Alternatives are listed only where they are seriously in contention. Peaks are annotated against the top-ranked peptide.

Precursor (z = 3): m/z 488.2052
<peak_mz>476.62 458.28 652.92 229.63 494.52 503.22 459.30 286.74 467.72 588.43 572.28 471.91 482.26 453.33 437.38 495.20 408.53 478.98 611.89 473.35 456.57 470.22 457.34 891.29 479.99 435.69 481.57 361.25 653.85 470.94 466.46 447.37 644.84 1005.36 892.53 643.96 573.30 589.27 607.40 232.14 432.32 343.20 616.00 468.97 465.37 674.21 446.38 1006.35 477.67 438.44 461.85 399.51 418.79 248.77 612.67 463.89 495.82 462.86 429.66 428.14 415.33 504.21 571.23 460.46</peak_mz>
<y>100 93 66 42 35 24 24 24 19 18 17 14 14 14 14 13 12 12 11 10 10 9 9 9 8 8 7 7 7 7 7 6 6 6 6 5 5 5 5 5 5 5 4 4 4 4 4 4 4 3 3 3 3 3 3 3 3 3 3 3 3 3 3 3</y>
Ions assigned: 232.14 y2 +GR, 361.25 y3 +E, 458.28 y4 +P, 229.63 y4++, 572.28 y5 +N, 286.74 y5++, 652.92 y11++, 891.29 b8, 446.38 b8++, 1005.36 b9 +N, 503.22 b9++, 437.38 b8-H2O++, 494.52 b9-H2O++, 588.43 y10++ or b5, 482.26 precursor-H2O+++, 459.30 y4 isotope, 573.30 y5 isotope, 1006.35 b9 isotope
Peptide call: GTEYHDGMNPEGR
Confidence in the match: firm
Molecular formula: C59H87N19O23S; Intensity explained: 52%; Backbone bonds with an ion: 5 of 12; Observed mass: 1461.594 Da

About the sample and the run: The analysed material came from Magallana gigas. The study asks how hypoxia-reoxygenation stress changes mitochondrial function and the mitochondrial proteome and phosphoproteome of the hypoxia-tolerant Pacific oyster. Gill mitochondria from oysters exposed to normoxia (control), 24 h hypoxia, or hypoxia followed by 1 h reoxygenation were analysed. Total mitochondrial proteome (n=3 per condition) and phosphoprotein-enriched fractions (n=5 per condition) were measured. Sample conditions: material: gill mitochondria; extract: phosphoprotein-enriched mitochondrial proteins. The proteins underwent trypsin digestion. Expect fragment mass errors of up to 0.5 m/z.